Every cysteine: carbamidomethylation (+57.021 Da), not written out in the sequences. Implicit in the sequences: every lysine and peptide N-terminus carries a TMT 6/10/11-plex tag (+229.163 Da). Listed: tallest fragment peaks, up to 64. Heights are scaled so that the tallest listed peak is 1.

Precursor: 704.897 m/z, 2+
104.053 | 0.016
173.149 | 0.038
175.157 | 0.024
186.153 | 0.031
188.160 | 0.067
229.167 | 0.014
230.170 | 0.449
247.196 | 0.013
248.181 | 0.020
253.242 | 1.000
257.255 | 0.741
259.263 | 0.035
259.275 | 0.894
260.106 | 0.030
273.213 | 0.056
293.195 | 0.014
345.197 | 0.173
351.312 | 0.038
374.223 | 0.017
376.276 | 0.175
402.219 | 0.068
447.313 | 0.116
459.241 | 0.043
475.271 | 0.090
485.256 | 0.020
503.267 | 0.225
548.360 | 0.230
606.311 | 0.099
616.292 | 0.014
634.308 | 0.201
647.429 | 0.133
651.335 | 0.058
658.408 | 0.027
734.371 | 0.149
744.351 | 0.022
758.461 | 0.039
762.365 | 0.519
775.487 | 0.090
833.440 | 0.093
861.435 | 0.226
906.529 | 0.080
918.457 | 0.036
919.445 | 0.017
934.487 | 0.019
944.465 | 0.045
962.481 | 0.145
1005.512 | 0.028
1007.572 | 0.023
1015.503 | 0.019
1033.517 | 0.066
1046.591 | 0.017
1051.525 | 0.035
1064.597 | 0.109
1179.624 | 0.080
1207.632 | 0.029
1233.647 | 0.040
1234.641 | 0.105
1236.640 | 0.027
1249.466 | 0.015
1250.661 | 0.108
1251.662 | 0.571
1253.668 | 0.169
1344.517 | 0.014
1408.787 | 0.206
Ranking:
#1 DGTMQVTAK (confidence 99%)
Molecular formula: C54[13C]8H107N13[15N]2O19S
Monoisotopic mass: 1407.7797 Da
Share of listed intensity explained: 47%
Bond coverage: 8 of 8
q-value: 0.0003
Neutral mass: 1407.779 Da
Residues whose order the peaks leave open: none
Annotated peaks: imm. M (104.053), whole tag (230.170), b(1) (345.197), a(2) (374.223), y(1) (376.276), b(2) (402.219), y(2) (447.313), a(3) (475.271), b(3)-H2O (485.256), b(3) (503.267), y(3) (548.360), a(4) (606.311), b(4)-H2O (616.292), b(4) (634.308), y(4) (647.429), a(5) (734.371), b(5)-H2O (744.351), y(5)-NH3 (758.461), b(5) (762.365), y(5) (775.487), a(6) (833.440), b(6) (861.435), y(6) (906.529), a(7) (934.487), b(7)-H2O (944.465), b(7) (962.481), y(7) (1007.572), b(8)-H2O (1015.503), b(8) (1033.517), y(8)-H2O (1046.591), y(8) (1064.597), p (1408.787)

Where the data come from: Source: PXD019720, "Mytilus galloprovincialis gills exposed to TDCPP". The sample comes from Mytilus galloprovincialis. The sample: run type: fraction series; material: gills; mixed conditions: control, solvent control (acetone) and TDCPP 10 µg/L at 7 and 28 days; extract: high pH reversed-phase peptide fraction; fraction: fraction 4. Digestion: trypsin. MS instrument: LTQ Orbitrap Elite.